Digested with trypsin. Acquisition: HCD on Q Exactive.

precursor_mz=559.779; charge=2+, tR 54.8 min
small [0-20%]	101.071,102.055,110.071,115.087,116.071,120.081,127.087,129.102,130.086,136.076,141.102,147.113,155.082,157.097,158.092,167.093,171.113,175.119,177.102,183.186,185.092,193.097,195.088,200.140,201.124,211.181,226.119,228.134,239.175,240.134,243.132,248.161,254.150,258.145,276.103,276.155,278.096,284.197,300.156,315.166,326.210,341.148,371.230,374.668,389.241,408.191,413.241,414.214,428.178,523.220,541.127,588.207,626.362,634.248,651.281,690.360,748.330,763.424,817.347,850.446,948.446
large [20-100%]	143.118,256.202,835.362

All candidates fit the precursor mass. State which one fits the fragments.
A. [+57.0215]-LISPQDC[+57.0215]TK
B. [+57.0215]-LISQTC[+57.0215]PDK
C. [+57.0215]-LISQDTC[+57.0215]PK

Candidate A, [+57.0215]-LISPQDC[+57.0215]TK.

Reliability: 0.85
Peak assignments:
mz,ion
147.11,y1
248.16,y2
408.19,y3
523.22,y4
651.28,y5
748.33,y6
374.67,y6 2+
835.36,y7
948.45,y8
171.11,b1
284.20,b2
371.23,b3
129.10,y1-H2O
130.09,y1-NH3
634.25,y5-NH3
817.35,y7-H2O
143.12,a1
256.20,a2
157.10,internal-SP-CO
185.09,internal-SP
201.12,internal-IS
226.12,internal-PQ
341.15,internal-PQD
428.18,internal-SPQD
101.07,imm(Q)